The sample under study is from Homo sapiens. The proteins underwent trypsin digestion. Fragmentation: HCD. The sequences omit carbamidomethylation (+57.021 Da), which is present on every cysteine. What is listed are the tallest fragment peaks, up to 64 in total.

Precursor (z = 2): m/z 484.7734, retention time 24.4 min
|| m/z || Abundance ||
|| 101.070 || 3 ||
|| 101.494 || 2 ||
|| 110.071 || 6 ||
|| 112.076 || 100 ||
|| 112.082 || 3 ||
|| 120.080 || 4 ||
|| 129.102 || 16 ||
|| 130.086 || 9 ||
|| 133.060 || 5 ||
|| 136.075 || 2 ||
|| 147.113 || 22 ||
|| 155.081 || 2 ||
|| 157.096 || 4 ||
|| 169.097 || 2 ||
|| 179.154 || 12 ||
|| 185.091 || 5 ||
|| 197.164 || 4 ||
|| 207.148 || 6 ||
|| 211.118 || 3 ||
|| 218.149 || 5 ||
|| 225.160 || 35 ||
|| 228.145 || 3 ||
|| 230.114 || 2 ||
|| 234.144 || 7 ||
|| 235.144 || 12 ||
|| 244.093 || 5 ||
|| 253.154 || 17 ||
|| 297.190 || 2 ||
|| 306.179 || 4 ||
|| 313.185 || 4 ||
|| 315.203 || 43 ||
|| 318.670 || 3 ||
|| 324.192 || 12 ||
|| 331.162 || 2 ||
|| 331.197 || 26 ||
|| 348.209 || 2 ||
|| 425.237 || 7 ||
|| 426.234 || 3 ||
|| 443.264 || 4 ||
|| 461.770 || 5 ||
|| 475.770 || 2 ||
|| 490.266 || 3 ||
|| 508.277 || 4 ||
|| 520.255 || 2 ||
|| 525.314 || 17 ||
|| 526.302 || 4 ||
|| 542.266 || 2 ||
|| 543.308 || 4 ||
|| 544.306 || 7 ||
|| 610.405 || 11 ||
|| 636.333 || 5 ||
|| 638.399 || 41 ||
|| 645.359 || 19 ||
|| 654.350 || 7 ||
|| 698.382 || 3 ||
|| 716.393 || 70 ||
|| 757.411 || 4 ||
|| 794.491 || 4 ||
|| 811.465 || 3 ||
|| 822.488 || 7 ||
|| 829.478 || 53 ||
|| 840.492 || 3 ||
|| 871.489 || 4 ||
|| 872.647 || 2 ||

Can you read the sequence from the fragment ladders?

Since the precursor at m/z 484.7734 has charge 2+, its neutral mass is 967.532 Da.

y series from the C-terminal end, starting value H2O + H+ (19.018):
y1 147.113: +128.095 = K
y2 218.149: +71.036 = A
y3 315.203: +97.054 = P
y4 443.264: +128.061 = Q
y5 544.306: +101.042 = T
y6 645.359: +101.053 = T
y7 716.393: +71.034 = A
y8 829.478: +113.085 = L/I
Taking the last y ion from MH+ leaves 139.06 = P with the terminal +42.01

b ions in order from the N-terminus, measured from a proton (1.007):
b 253.154: +252.147 = a stretch that the mass alone does not identify
b 324.192: +71.038 = A
b 425.237: +101.045 = T
b 654.350: +229.113 = possibly Q + T
Last b -> MH+ - H2O (whole peptide): 296.18 = a stretch that the mass alone does not identify

Match = (ac)-PLATTQPAK, mass (calc.) = 967.534 Da. The mass differences alone cannot distinguish L from I.

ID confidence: 99%
Explained peaks: 101.070 [Imm-Q]; 112.076 [a_1]; 129.102 [y_1-H2O]; 130.086 [y_1-NH3]; 147.113 [y_1]; 169.097 [int(PA)]; 218.149 [y_2]; 225.160 [a_2]; 230.114 [int(TQ)]; 235.144 [b_2-H2O]; 253.154 [b_2]; 297.190 [y_3-H2O]; 306.179 [b_3-H2O]; 315.203 [y_3]; 324.192 [b_3]; 331.162 [int(TTQ)]; 425.237 [b_4]; 426.234 [y_4-NH3]; 443.264 [y_4]; 475.770 [parent-H2O^2]; 508.277 [b_5-H2O]; 526.302 [y_5-H2O]; 544.306 [y_5]; 636.333 [b_6-H2O]; 645.359 [y_6]; 654.350 [b_6]; 698.382 [y_7-H2O]; 716.393 [y_7]; 811.465 [y_8-H2O]; 829.478 [y_8]